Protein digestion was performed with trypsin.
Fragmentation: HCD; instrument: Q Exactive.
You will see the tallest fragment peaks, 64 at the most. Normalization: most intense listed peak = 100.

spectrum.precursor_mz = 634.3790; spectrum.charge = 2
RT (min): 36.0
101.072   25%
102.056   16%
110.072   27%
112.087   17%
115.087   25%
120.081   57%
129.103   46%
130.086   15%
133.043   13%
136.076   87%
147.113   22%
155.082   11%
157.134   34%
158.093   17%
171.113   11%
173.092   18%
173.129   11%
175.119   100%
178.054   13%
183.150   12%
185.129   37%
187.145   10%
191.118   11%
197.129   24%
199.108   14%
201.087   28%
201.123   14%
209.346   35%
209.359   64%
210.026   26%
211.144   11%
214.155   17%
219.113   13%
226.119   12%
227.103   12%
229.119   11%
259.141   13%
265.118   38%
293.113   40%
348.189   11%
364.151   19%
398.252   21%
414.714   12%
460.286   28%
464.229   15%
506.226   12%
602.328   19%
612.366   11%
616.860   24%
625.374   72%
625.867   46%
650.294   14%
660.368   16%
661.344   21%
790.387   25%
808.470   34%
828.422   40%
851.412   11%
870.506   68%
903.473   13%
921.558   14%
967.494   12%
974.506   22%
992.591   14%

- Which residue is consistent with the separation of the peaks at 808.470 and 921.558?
  Gap of 113.088 observed, consistent with residue mass 113.084 for leucine or isoleucine (L/I).

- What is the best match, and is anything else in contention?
  - QLRPLAELATR 99%

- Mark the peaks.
  101.072 -> a1; 102.056 -> imm(E); 112.087 -> imm(R-NH3); 158.093 -> y1-NH3; 175.119 -> y1; 214.155 -> a2; 259.141 -> y2-NH3; 398.252 -> b3; 460.286 -> y4; 625.374 -> p-H2O(2+); 625.867 -> p-NH3(2+); 660.368 -> y6; 808.470 -> b7; 870.506 -> y8; 921.558 -> b8; 992.591 -> b9

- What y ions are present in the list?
  y1, y4, y6 and y8.

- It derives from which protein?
  BTB domain-containing protein (A0A1I8HIE9), residues 189 to 199; the same sequence is also encoded elsewhere (other genes: 5).